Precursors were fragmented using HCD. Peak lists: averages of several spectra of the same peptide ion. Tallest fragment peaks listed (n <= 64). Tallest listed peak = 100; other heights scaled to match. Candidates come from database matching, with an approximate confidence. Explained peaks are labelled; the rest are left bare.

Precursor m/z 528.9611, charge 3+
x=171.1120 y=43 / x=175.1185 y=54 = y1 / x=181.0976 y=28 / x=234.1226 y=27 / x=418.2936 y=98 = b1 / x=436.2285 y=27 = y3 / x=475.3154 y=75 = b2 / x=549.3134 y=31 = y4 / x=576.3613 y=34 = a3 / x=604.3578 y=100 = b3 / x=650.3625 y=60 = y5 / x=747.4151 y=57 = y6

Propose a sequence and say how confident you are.
(+304.21)-LGEFSPTINFR
Confidence in the match: 99%

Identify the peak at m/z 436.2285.
The m/z 436.2285 peak is y3, meaning the last 3 residues (NFR), charge 1+.